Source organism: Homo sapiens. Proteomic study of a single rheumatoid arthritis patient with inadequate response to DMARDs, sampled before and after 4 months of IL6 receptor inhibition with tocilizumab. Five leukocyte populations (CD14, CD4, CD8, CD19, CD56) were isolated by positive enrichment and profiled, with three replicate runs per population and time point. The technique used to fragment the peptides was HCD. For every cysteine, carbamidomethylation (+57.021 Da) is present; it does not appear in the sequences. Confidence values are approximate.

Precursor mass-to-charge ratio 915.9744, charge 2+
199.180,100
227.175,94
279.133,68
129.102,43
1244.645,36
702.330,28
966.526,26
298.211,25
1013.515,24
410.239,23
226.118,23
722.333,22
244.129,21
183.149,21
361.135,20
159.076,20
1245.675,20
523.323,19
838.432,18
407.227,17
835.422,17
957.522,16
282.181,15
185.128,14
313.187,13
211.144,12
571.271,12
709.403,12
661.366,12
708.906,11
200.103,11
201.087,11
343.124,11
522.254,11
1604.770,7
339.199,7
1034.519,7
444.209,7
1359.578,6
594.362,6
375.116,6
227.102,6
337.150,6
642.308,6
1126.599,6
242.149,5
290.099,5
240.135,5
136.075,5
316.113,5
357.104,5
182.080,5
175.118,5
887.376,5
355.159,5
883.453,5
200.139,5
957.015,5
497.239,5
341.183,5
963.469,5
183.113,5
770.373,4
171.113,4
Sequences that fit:
  LLASSDPLAQIAEDKPY, 0.99
Mods: none
Formula: C82H131N19O28
Calculated monoisotopic mass: 1829.9411 Da
Mass error: -3.7 ppm
Backbone bonds with an ion: 11 of 16
Species: Homo sapiens
Observed mass: 1829.934 Da
Order not shown by the fragments: S4-D6, P7-L8, A12-E13
Fragment annotation: 182.080: y1, 279.133: y2, 407.227: y3, 522.254: y4, 722.333: y6, 835.422: y7, 963.469: y8, 1034.519: y9, 1244.645: y11, 1604.770: y15, 227.175: b2, 298.211: b3, 199.180: a2, 159.076: int. AS, 183.149: int. PL-CO, 185.128: int. LA, 200.103: int. AQ, 201.087: int. AE, 211.144: int. PL, 242.149: int. QI, 244.129: int. DK, 282.181: int. PLA, 290.099: int. SSD, 313.187: int. LAQ, 316.113: int. AED, 341.183: int. DKP, 361.135: int. ASSD, 410.239: int. PLAQ, 444.209: int. AEDK, 523.323: int. PLAQI, 594.362: int. PLAQIA, 136.075: imm Y